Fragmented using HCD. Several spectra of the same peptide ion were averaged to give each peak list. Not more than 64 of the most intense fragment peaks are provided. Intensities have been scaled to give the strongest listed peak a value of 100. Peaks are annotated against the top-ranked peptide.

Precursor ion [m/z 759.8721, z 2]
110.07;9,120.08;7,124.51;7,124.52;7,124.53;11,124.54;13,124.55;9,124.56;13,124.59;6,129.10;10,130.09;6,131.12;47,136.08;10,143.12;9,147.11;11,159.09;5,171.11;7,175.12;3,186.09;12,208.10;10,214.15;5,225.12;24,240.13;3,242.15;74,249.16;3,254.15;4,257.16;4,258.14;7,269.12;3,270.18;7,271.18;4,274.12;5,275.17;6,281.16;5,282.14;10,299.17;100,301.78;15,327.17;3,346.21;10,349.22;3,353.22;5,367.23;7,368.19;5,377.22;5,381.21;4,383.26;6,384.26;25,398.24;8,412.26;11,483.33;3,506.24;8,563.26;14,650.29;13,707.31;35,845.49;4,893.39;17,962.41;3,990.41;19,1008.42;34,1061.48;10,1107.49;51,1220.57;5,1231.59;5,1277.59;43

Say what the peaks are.
- 147.11: y1
- 275.17: y2
- 346.21: y3
- 506.24: y4
- 563.26: y5
- 650.29: y6
- 707.31: y7
- 893.39: y8
- 1008.42: y9
- 1107.49: y10
- 1220.57: y11
- 1277.59: y12
- 242.15: b2
- 299.17: b3
- 412.26: b4
- 129.10: y1-H2O
- 130.09: y1-NH3
- 257.16: y2-H2O
- 258.14: y2-NH3
- 990.41: y9-H2O
- 225.12: b2-NH3
- 281.16: b3-H2O
- 282.14: b3-NH3
- 214.15: a2
- 271.18: a3
- 384.26: a4
- 143.12: internal-GI-CO
- 171.11: internal-GI
- 186.09: internal-QG
- 270.18: internal-GIV
- 398.24: internal-QGIV
- 159.09: Imm-W

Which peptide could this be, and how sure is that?
LQGIVS[Formyl]WGSGC[Carbamidomethyl]AQK (confidence 0.99)

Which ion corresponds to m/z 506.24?
The annotation at m/z 506.24 is y4, which stands for the last 4 residues (CAQK), charge 1+.